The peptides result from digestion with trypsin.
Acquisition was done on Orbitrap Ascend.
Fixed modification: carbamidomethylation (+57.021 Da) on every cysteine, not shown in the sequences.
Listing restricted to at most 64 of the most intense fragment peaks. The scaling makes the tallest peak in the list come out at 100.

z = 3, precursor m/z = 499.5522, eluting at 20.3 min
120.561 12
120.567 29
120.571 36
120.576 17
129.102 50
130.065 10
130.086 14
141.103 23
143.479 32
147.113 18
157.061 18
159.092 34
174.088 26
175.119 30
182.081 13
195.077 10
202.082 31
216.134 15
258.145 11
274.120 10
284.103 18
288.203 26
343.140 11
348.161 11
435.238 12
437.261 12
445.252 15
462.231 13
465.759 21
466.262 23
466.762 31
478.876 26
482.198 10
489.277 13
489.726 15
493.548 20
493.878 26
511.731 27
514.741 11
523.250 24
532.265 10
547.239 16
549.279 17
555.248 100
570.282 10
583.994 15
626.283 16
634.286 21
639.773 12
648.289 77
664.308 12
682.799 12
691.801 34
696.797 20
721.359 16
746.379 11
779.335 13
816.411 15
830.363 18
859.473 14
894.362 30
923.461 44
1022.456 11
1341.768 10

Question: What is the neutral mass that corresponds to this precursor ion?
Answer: 1495.635 Da = 3 × (m/z − 1.00728).

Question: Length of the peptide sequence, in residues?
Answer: Residue count: 12.

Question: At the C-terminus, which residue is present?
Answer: The residue is arginine (R).

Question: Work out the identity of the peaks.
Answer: 175.12 = y1, 288.20 = y2, 435.24 = y3, 549.28 = y4, 664.31 = y5, 779.34 = y6, 894.36 = y7, 1022.46 = y8, 511.73 = y8++, 555.25 = y9++, 648.29 = y10++, 691.80 = y11++, 202.08 = b2, 830.36 = y7-CH4SO, 523.25 = y9-CH4SO++, 639.77 = y10-NH3++, 682.80 = y11-H2O++, 174.09 = a2, 493.55 = prec-H2O+++, 493.88 = prec-NH3+++, 216.13 = internal-SK, 274.12 = internal-SW, 159.09 = imm W

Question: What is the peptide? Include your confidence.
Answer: {"NSWSKDDDNM(ox)LR": 0.99}

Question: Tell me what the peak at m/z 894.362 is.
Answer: m/z 894.362: y7, the last 7 residues (DDDNMLR), charge 1+.